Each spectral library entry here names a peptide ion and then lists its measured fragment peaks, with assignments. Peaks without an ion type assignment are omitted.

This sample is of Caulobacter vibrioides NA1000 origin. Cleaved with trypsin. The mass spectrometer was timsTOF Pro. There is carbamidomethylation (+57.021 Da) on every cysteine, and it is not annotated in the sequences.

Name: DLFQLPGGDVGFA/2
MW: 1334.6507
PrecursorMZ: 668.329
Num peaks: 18
229.121 4 b2
276.132 12 y3-H2O
327.130 22 int. PGGD
376.183 8 b3
389.214 7 int. LFQ
396.225 4 int. QLPG
426.196 21 int. PGGDV
483.216 32 int. PGGDVG
504.243 29 b4
600.298 12 b5-NH3
617.326 51 b5
701.319 3 y8-H2O
719.333 100 y8
814.410 10 y9-H2O
832.418 6 y9
943.456 29 b9
1082.517 8 b11-NH3
1099.540 21 b11
Confidence: near certain, 99%

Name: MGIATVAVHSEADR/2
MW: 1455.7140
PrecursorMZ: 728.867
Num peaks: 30
302.151 5 b3
355.177 1 b4-H2O
361.181 3 y3
373.186 2 b4
456.226 5 b5-H2O
474.236 5 b5
490.229 3 y4
534.261 1 y10-NH3++
542.768 7 y10++
545.312 3 a6
555.291 7 b6-H2O
569.280 2 y11-H2O++
569.786 3 y11-NH3++
573.303 2 b6
577.252 12 y5
626.333 3 b7-H2O
634.833 2 y12++
644.344 5 b7
663.340 4 y13++
714.315 23 y6
725.391 1 b8-H2O
743.412 2 b8
813.387 16 y7
880.476 2 b9
884.418 28 y8
983.488 15 y9
1084.537 8 y10
1155.573 25 y11
1268.658 5 y12
1456.717 100 p
Confidence: near certain, 99%

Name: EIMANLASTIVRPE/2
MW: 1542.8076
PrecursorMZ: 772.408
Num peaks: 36
215.138 11 a2
243.133 12 b2
245.110 3 y2
317.126 6 int. MAN
356.161 9 b3-H2O
374.173 8 b3
401.213 31 y3
427.198 16 b4-H2O
430.213 9 int. IMAN
445.210 15 b4
470.306 5 int. TIVR
500.280 32 y4
531.259 5 a5
541.242 11 b5-H2O
541.296 4 y10-H2O++
542.228 15 b5-NH3
559.249 36 b5
641.344 4 b12-H2O++
642.826 14 y12-NH3++
644.337 8 a6
654.327 20 b6-H2O
655.305 5 b6-NH3
672.339 29 b6
714.410 38 y6
715.375 4 a7
743.375 5 b7
763.902 10 p-NH3++
801.442 65 y7
812.388 4 b8-H2O
813.369 4 b8-NH3
854.480 10 y8-H2O
872.480 100 y8
985.565 28 y9
1099.604 35 y10
1170.644 20 y11
1301.689 5 y12
Confidence: near certain, 99%

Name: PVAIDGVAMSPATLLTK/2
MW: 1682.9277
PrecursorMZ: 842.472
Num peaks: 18
248.156 2 y2
268.162 6 b3
361.241 2 y3
496.275 5 b5
652.363 12 b7
723.404 3 b8
743.466 2 y7
830.504 6 y8
833.465 2 p-H2O++
854.446 2 b9
923.482 2 b10-H2O
941.479 4 b10
961.536 4 y9
1032.573 17 y10
1109.572 2 b12
1188.658 3 y12
1416.781 2 y14
1683.933 100 p
Confidence: near certain, 99%

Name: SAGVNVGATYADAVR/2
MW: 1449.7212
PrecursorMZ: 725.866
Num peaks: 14
412.182 17 b5-NH3
429.209 16 b5
500.282 5 a6
510.258 36 b6-H2O
528.276 33 b6
531.299 12 y5
638.310 6 y13-NH3++
694.346 9 y6
716.850 11 p-H2O++
795.393 28 y7
866.428 16 y8
923.456 100 y9
1022.518 27 y10
1136.564 8 y11
Confidence: near certain, 99%